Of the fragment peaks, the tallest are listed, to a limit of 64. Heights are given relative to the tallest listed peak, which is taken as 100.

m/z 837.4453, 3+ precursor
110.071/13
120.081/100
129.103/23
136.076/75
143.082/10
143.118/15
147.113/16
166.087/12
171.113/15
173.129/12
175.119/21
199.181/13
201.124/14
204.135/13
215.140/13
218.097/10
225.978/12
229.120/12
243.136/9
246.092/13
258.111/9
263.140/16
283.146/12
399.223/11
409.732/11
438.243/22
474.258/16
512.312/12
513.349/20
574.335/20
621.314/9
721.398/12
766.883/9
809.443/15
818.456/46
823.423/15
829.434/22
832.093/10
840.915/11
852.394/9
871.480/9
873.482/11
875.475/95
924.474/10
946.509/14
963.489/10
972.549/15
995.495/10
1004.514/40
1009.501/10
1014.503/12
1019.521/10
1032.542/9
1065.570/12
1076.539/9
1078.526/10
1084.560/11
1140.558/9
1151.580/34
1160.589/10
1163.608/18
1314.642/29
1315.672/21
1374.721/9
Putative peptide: GIIDLVQEQSIYFEGPFGQTIR (0.90)
Modifications: none
Elemental formula: C115H176N28O35
Precursor mass error: +11.5 ppm
Share of listed intensity explained: 55%
Cleavages seen: 11 of 21
Source protein: Elongation factor G, mitochondrial (gfm1, A0A2U9B4R7)
Residues: 211-232
Protein's organism: Scophthalmus maximus
Observed mass: 2509.314 Da
Residues whose order the peaks leave open: G1-I2, I3-D4, V6-I11, G18-I21
Annotated peaks: 175.119 is y1 | 574.335 is y5 | 721.398 is y6 | 818.456 is y7 | 409.732 is y7++ | 875.475 is y8 | 438.243 is y8++ | 1004.514 is y9 | 1151.580 is y10 | 1314.642 is y11 | 171.113 is b2 | 399.223 is b4 | 512.312 is b5 | 1065.570 is b10-H2O | 143.118 is a2 | 173.129 is int. SI-CO | 201.124 is int. SI | 215.140 is int. TI | 229.120 is int. ID | 258.111 is int. QE | 120.081 is imm F | 136.076 is imm Y

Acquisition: The sample was obtained from Scophthalmus maximus. The sample: material: liver lipid droplets; time: 48 hours post-injection; treatment: PBS injection (control). Digestion protease: trypsin. Instrument = Q Exactive HF; fragmentation = HCD.